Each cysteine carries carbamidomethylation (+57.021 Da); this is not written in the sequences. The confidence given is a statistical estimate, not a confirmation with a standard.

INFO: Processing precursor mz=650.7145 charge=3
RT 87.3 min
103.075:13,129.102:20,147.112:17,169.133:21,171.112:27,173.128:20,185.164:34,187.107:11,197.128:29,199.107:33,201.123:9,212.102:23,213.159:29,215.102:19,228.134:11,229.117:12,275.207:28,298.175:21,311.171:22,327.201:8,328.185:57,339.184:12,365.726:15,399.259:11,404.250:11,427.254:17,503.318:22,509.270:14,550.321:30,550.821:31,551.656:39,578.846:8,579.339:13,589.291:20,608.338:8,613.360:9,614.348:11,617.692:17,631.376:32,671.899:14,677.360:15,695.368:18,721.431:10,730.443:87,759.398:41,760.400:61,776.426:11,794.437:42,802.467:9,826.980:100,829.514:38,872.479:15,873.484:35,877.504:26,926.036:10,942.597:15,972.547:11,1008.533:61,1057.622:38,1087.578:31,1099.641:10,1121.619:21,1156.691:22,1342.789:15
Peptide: VPTPNVSVVDLVVQVEKK
Match confidence: very high, 99%
Precursor mass error: +1.0 ppm
Explained intensity: 67%
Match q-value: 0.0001
From protein: Glyceraldehyde-3-phosphate dehydrogenase (AXG93_4577s1050, A0A176W4W7)
Position in protein: 302-319
Species: Marchantia polymorpha
Precursor neutral mass: 1949.122 Da
Marked peaks: y1-H2O (129.102) | y1 (147.112) | a2 (169.133) | internal PT-CO (171.112) | internal VS (187.107) | b2 (197.128) | internal PT (199.107) | internal DL-CO (201.123) | internal PN (212.102) | internal VD (215.102) | internal VQ (228.134) | internal DL (229.117) | y2 (275.207) | b3 (298.175) | internal PNV (311.171) | internal VVQ (327.201) | y6 2+ (365.726) | y3 (404.250) | y4 (503.318) | b5 (509.270) | y15 3+ (551.656) | y10 2+ (578.846) | b6 (608.338) | y5-H2O (613.360) | y5-NH3 (614.348) | y17 3+ (617.692) | y5 (631.376) | y12 2+ (671.899) | b7-H2O (677.360) | b7 (695.368) | y13 2+ (721.431) | y6 (730.443) | b8-H2O (776.426) | b8 (794.437) | y15 2+ (826.980) | y7 (829.514) | y16 2+ (877.504) | y17 2+ (926.036) | y8 (942.597) | b10 (1008.533) | y9 (1057.622) | b11 (1121.619) | y10 (1156.691) | y12 (1342.789)
Likely interfering peptide: VLDVLGIGDELR [z=2] - b2 (213.159) | b3 (328.185) | b4 (427.254) | y5 (589.291) | y7 (759.398) | y8 (872.479)

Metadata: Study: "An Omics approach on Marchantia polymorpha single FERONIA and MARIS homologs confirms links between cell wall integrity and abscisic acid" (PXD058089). This sample is of Marchantia polymorpha origin. Proteolysis was carried out with trypsin. MS2 spectra: HCD, acquired on Q Exactive Plus.